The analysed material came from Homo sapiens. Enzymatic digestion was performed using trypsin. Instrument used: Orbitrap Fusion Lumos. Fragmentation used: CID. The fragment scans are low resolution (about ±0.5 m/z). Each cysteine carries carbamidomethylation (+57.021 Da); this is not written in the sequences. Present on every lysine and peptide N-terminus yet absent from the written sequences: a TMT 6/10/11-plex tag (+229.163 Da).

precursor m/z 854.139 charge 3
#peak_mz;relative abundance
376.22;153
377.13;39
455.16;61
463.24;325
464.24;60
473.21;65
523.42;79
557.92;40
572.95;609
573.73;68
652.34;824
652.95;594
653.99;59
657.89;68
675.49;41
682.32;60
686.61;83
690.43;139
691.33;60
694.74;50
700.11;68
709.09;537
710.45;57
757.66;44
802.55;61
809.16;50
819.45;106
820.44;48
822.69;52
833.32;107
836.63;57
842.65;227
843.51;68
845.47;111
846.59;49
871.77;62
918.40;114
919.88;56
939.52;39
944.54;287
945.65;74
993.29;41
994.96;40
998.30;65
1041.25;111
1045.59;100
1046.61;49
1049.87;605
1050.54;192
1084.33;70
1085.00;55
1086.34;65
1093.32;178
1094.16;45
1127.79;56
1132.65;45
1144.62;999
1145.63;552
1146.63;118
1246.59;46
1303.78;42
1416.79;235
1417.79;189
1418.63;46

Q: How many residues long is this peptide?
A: 20 amino acid residues.

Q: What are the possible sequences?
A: MNSLGLVTSNGLPEVENLSK (0.99)

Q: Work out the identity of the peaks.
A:
  376.22 y1
  463.24 y2
  690.43 y4
  819.45 y5
  918.40 y6
  1144.62 y8
  572.95 y8 2+
  657.89 y10 2+
  809.16 y13 2+
  675.49 b4
  845.47 b6
  944.54 b7
  1045.59 b8
  1132.65 b9
  1246.59 b10
  1303.78 b11
  652.34 b11 2+
  1416.79 b12
  709.09 b12 2+
  1049.87 b18 2+
  1093.32 b19 2+
  377.13 y1 M+1
  464.24 y2 M+1
  691.33 y4 M+1
  820.44 y5 M+1
  846.59 b6 M+1
  945.65 b7 M+1
  1046.61 b8 M+1
  1145.63 y8 M+1
  1417.79 b12 M+1

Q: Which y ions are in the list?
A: y1, y2, y4, y5, y6, y8, y10 and y13.